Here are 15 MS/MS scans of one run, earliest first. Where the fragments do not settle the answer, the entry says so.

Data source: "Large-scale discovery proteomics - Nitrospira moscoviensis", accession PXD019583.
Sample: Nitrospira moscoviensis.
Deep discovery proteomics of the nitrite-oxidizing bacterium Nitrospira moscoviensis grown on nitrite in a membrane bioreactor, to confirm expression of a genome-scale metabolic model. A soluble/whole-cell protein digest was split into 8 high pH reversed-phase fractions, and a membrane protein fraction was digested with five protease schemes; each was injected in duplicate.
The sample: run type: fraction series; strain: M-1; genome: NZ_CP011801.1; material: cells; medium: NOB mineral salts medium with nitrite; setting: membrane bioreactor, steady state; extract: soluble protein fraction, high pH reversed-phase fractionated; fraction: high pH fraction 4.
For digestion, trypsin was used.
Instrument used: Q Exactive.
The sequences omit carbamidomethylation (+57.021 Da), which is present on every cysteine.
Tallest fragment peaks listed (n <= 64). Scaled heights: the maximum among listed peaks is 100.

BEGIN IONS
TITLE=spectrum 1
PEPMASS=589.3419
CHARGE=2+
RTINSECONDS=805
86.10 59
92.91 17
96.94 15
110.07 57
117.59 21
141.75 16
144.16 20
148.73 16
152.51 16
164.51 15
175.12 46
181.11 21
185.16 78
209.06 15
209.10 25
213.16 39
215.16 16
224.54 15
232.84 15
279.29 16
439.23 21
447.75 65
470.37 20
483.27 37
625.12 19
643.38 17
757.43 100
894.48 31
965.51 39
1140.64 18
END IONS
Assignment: VIAHNQQIVR
Estimated probability: 99%
Modifications: none | Formula: C51H88N18O14 | Precursor error: -3.0 ppm | Intensity explained: 70% | Neutral mass: 1176.669 Da
Peak identities:
immonium L/I 86.10
immonium H 110.07
y(1) 175.12
int. AH-CO 181.11
a(2) 185.16
int. AH 209.10
b(2) 213.16
y(7)-NH3++ 439.23
y(7)++ 447.75
y(8)++ 483.27
y(5) 643.38
y(6) 757.43
y(7) 894.48
y(8) 965.51

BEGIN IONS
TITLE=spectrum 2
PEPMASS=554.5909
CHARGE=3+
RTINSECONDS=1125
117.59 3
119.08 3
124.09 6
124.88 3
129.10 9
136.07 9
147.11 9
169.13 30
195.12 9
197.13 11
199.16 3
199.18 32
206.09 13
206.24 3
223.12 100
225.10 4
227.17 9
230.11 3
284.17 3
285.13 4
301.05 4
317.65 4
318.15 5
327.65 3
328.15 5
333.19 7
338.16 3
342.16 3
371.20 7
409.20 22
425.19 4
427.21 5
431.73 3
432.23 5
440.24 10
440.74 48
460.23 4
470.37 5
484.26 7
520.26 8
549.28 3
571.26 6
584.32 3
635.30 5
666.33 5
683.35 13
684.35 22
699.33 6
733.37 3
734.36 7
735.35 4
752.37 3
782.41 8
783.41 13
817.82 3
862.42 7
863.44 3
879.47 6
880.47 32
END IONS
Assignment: HFGTQTQYDNVSHK
Estimated probability: 90%
Modifications: none | Formula: C72H104N22O24 | Precursor error: -5.1 ppm | Intensity explained: 13% | Neutral mass: 1660.751 Da
Peak identities:
y(1)-H2O 129.10
immonium Y 136.07
y(1) 147.11
y(2) 284.17
b(2) 285.13
b(6)-H2O++ 327.65
b(3) 342.16
y(3) 371.20
b(4)-H2O 425.19
b(5) 571.26
y(5) 584.32
y(6) 699.33
y(7) 862.42

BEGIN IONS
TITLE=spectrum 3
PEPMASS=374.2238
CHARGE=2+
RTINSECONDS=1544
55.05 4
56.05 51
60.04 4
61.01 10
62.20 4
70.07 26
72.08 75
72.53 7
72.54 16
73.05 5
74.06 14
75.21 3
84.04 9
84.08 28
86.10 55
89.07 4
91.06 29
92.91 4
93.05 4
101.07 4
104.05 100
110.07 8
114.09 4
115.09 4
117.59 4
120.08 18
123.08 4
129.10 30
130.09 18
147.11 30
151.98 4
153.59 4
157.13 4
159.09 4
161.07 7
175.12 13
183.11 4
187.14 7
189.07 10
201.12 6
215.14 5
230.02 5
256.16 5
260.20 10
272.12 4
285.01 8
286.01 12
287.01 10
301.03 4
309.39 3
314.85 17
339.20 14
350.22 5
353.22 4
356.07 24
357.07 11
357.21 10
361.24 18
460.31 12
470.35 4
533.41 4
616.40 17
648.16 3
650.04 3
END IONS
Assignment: MGVVTIK
Estimated probability: 99%
Modifications: none | Formula: C33H62N8O9S | Precursor error: -4.0 ppm | Intensity explained: 54% | Neutral mass: 746.433 Da
Peak identities:
immonium V 72.08
immonium T 74.06
immonium K-NH3 84.08
immonium L/I 86.10
immonium M 104.05
y(1)-H2O 129.10
y(1)-NH3 130.09
y(1) 147.11
a(2) 161.07
int. VT-H2O 183.11
int. TI-CO 187.14
b(2) 189.07
int. VT 201.12
int. TI 215.14
int. GVV 256.16
y(2) 260.20
int. GVVT 357.21
y(3) 361.24
y(4) 460.31
y(6) 616.40

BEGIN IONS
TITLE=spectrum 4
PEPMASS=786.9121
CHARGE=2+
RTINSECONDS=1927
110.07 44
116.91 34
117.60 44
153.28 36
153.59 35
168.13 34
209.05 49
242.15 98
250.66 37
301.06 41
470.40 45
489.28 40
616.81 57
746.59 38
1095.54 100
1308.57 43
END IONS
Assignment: IQVHGHDELGQLAR
Estimated probability: 60%
Neutral mass: 1571.810 Da
Peak identities:
immonium H 110.07
b(2) 242.15
y(11)++ 616.81
y(10) 1095.54

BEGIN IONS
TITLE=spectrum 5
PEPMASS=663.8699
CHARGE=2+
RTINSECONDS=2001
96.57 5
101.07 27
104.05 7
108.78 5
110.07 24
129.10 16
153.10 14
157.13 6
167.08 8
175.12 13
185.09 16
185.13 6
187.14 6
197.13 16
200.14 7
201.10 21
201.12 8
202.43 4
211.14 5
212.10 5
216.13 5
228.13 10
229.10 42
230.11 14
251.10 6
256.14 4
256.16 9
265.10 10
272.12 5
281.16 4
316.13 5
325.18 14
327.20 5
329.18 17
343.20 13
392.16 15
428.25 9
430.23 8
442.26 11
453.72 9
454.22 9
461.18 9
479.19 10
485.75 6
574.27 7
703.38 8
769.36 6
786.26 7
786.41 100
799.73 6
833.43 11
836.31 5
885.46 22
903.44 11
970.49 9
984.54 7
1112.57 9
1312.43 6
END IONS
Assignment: ITQVVPVASQER
Estimated probability: 90%
Modifications: none | Formula: C57H99N17O19 | Precursor error: -3.8 ppm | Intensity explained: 38% | Neutral mass: 1325.725 Da
Peak identities:
immonium Q 101.07
y(1) 175.12
a(2) 187.14
b(2)-H2O 197.13
b(3)-H2O 325.18
int. QVV 327.20
int. TQV 329.18
b(3) 343.20
int. TQVV 428.25
b(4) 442.26
y(7) 786.41
y(8) 885.46
y(9) 984.54

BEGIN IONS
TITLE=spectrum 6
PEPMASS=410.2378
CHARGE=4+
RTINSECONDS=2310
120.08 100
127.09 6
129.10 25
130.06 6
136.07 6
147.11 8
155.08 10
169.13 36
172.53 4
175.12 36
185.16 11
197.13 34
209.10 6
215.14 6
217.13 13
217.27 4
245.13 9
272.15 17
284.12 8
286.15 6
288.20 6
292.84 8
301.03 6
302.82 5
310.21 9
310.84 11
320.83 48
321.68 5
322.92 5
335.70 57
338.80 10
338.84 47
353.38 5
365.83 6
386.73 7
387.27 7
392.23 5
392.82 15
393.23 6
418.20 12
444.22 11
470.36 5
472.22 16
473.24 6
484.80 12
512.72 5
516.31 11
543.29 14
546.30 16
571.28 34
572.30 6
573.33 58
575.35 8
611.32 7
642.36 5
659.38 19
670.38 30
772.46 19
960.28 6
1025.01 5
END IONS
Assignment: ADREVVPVLLKQDR
Estimated probability: 99%
Modifications: none | Formula: C71H124N22O22 | Precursor error: -2.4 ppm | Intensity explained: 25% | Neutral mass: 1636.922 Da
Peak identities:
y(1) 175.12
b(5)++ 286.15
int. PVL 310.21
y(5)-NH3++ 321.68
y(6)++ 386.73
y(3) 418.20
a(4) 444.22
b(4) 472.22
y(8)++ 484.80
a(5) 543.29
y(4) 546.30
b(5) 571.28
y(10)-NH3++ 575.35
y(5)-NH3 642.36
y(5) 659.38
y(6) 772.46

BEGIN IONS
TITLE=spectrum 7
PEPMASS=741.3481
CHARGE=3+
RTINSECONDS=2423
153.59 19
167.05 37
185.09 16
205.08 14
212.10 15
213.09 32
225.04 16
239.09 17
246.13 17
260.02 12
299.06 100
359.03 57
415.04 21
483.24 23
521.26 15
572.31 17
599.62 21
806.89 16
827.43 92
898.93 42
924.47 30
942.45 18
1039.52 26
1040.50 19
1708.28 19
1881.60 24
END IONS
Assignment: AAAPDPSWSGDKPDPGTSAAPAR
Estimated probability: 90%
Modifications: none | Formula: C95H144N28O34 | Precursor error: -7.9 ppm | Intensity explained: 36% | Neutral mass: 2221.022 Da
Peak identities:
y(6) 572.31
y(16)++ 806.89
y(9) 827.43
y(18)++ 898.93
y(10)-H2O 924.47
y(10) 942.45
y(11) 1039.52
y(21)++ 1040.50

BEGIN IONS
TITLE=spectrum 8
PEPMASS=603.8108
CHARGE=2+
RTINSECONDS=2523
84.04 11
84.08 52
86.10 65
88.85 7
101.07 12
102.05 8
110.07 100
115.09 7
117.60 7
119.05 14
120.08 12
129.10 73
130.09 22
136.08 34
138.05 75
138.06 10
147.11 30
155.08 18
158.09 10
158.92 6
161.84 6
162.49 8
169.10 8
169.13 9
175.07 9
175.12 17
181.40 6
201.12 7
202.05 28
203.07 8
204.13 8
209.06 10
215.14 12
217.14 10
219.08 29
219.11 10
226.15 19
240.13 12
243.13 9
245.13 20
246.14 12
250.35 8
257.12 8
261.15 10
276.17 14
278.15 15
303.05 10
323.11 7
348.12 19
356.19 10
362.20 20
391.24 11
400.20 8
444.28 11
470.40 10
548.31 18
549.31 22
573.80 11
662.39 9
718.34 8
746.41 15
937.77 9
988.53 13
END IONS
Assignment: AM[Oxidation]EIGAQVIMK
Estimated probability: 99%
Modifications: oxidation on M2 | Formula: C51H91N13O16S2 | Precursor error: -6.4 ppm | Intensity explained: 35% | Neutral mass: 1205.607 Da
Peak identities:
immonium E-H2O 84.04
immonium K-NH3 84.08
immonium L/I 86.10
immonium Q 101.07
immonium E 102.05
y(1)-H2O 129.10
y(1)-NH3 130.09
y(1) 147.11
b(2)-CH4SO 155.08
b(2) 219.08
y(2) 278.15
b(3) 348.12
y(3) 391.24
y(7) 746.41

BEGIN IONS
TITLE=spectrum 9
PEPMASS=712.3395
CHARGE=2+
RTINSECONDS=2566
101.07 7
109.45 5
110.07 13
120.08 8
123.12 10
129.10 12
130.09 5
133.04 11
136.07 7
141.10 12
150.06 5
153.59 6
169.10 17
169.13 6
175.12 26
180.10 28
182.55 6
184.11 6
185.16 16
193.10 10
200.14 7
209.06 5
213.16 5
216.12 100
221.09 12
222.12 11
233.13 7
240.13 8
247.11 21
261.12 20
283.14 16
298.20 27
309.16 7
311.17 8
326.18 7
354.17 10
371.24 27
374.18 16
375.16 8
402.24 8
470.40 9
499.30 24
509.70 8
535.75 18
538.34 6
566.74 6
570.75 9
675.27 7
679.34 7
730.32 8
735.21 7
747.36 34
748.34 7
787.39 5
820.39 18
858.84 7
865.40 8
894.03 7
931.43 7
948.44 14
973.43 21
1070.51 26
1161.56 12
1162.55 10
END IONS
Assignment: APANPPEPPAFCR
Estimated probability: 90%
Modifications: only the fixed ones | Formula: C63H94N18O18S | Precursor error: -4.9 ppm | Intensity explained: 27% | Neutral mass: 1422.664 Da
Peak identities:
immonium F 120.08
immonium C(cam) 133.04
a(2) 141.10
b(2) 169.10
y(1) 175.12
b(3)-H2O 222.12
b(3) 240.13
int. PAN 283.14
int. NPP 309.16
b(4) 354.17
y(6)++ 374.18
y(9)++ 535.75
y(6) 747.36
y(9) 1070.51

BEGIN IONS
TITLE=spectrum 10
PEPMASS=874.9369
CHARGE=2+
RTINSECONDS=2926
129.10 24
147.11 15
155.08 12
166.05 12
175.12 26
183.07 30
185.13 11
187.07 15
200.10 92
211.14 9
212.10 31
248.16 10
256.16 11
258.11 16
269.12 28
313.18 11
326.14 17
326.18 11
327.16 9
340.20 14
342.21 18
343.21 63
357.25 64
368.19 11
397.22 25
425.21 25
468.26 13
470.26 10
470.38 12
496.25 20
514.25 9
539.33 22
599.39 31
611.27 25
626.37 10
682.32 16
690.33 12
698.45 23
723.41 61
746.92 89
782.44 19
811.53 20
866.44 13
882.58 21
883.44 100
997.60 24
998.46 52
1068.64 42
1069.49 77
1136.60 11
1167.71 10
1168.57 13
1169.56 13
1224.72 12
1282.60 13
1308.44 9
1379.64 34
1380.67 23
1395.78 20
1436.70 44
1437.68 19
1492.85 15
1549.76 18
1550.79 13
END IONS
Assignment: AQLGPNVADCPSPVPAR
Estimated probability: 99%
Modifications: only the fixed ones | Formula: C74H121N23O24S | Precursor error: -4.7 ppm | Intensity explained: 50% | Neutral mass: 1747.859 Da
Peak identities:
int. GP 155.08
y(1) 175.12
b(2)-NH3 183.07
int. AD 187.07
b(2) 200.10
int. PN 212.10
int. GPN 269.12
b(3) 313.18
y(3)-NH3 326.18
y(3) 343.21
int. GPNV 368.19
y(5) 539.33
y(6) 626.37
y(13)++ 690.33
y(7) 723.41
b(9) 866.44
y(8) 883.44
y(9) 998.46
y(10) 1069.49
y(11) 1168.57
y(12) 1282.60
y(13) 1379.64
y(14) 1436.70
y(15) 1549.76

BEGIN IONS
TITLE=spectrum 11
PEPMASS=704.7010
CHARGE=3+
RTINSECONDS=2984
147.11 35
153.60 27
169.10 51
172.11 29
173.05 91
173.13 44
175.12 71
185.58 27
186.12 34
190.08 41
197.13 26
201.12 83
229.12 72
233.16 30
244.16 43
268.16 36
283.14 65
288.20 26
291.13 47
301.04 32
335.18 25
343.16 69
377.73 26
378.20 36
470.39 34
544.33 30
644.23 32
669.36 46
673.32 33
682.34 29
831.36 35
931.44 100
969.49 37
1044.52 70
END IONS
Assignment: VENVKVGDQVLFDKYSGSK
Estimated probability: 90%
Modifications: none | Formula: C94H150N24O31 | Precursor error: -4.1 ppm | Intensity explained: 38% | Neutral mass: 2111.081 Da
Peak identities:
y(1) 147.11
a(2) 201.12
b(2) 229.12
y(6)++ 335.18
b(3) 343.16
y(4) 378.20
y(6) 669.36
y(8) 931.44
b(9) 969.49
y(9) 1044.52

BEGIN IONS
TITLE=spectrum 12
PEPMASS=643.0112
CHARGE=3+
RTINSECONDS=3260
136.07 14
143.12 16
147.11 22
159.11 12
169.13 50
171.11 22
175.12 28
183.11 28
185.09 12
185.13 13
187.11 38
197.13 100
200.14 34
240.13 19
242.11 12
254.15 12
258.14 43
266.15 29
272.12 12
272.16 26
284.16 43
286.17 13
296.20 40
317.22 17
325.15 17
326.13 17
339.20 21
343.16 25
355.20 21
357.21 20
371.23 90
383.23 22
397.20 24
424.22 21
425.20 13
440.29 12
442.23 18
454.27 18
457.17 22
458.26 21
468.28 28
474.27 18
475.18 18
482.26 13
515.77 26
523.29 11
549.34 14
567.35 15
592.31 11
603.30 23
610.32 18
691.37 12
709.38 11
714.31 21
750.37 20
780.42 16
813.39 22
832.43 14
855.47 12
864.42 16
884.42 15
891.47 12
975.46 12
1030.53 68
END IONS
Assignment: QVDVVSVAVPTSGHYAVAK
Estimated probability: 90%
Modifications: none | Formula: C86H139N23O27 | Precursor error: -4.8 ppm | Intensity explained: 39% | Neutral mass: 1926.012 Da
Peak identities:
immonium Y 136.07
y(1) 147.11
y(3)++ 159.11
a(2) 200.14
int. SVA-H2O 240.13
int. SVA 258.14
int. VVS 286.17
y(3) 317.22
b(3)-H2O 325.15
b(3)-NH3 326.13
b(3) 343.16
int. VSVA 357.21
y(4)-NH3 371.23
b(4)-H2O 424.22
b(4)-NH3 425.20
b(4) 442.23
y(10)++ 515.77
b(5)-H2O 523.29
y(12)-NH3++ 592.31
b(6)-H2O 610.32
b(7)-H2O 709.38
b(8)-H2O 780.42
y(8) 832.43
y(18)-NH3++ 891.47
y(10) 1030.53

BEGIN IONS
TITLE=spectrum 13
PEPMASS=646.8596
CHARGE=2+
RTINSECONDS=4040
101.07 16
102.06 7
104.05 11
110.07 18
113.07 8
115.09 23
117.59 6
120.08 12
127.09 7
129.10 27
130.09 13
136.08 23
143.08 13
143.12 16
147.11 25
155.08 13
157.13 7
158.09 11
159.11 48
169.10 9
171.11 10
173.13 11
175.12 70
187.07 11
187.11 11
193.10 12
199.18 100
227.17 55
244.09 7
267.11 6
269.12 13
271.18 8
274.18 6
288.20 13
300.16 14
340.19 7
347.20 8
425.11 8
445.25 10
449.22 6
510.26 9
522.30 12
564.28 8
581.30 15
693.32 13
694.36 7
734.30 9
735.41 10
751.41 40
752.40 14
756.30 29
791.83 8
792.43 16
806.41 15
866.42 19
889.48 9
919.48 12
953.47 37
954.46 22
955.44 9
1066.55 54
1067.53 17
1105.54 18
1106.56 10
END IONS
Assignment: LILSDGLAYATR
Estimated probability: 99%
Modifications: none | Formula: C58H97N15O18 | Precursor error: -6.9 ppm | Intensity explained: 43% | Neutral mass: 1291.705 Da
Peak identities:
immonium Y 136.08
int. GL-CO 143.12
y(1)-NH3 158.09
int. GL 171.11
y(1) 175.12
a(2) 199.18
b(2) 227.17
y(3) 347.20
y(4) 510.26
y(5)-NH3 564.28
y(5) 581.30
y(7) 751.41
y(8) 866.42
y(9) 953.47
y(10) 1066.55

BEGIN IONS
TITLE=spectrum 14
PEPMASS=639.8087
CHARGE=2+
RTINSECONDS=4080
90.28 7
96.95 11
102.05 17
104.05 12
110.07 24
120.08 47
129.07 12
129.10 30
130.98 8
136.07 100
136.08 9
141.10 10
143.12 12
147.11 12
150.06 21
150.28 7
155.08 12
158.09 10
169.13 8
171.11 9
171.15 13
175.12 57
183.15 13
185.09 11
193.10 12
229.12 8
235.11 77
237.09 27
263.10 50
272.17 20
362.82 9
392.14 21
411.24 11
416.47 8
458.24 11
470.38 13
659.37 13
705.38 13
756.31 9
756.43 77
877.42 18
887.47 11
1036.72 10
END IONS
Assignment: DFEMPSGLVQR
Estimated probability: 99%
Modifications: none | Formula: C55H87N15O18S | Precursor error: -3.6 ppm | Intensity explained: 46% | Neutral mass: 1277.603 Da
Peak identities:
immonium E 102.05
immonium M 104.05
immonium F 120.08
int. GL-CO 143.12
y(1)-NH3 158.09
int. GL 171.11
y(1) 175.12
int. PS 185.09
a(2) 235.11
b(2) 263.10
b(3) 392.14
y(7) 756.43
y(8) 887.47

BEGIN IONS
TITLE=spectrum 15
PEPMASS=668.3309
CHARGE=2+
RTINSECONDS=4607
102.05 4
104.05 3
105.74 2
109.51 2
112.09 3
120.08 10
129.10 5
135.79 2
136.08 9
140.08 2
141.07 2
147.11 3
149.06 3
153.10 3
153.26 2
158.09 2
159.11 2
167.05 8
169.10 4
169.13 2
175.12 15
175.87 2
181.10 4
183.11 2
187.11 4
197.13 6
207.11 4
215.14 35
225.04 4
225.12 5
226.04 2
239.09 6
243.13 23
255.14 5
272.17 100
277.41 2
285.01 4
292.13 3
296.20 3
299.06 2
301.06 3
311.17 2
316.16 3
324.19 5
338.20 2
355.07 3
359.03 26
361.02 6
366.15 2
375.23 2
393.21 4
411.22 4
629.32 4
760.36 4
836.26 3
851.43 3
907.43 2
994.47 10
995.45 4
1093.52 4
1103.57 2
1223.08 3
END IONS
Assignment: ELVSFMLEDPR
Estimated probability: 99%
Modifications: none | Formula: C59H94N14O19S | Precursor error: -5.1 ppm | Intensity explained: 62% | Neutral mass: 1334.647 Da
Peak identities:
a(1) 102.05
immonium M 104.05
immonium R-NH3 112.09
immonium F 120.08
y(1)-NH3 158.09
int. VS-CO 159.11
int. VS-H2O 169.10
y(1) 175.12
int. VS 187.11
a(2) 215.14
b(2)-H2O 225.12
b(2) 243.13
y(2)-NH3 255.14
y(2) 272.17
b(3)-H2O 324.19
int. SFM 366.15
b(4)-H2O 411.22
y(5) 629.32
y(6) 760.36
y(7) 907.43
y(8) 994.47
y(9) 1093.52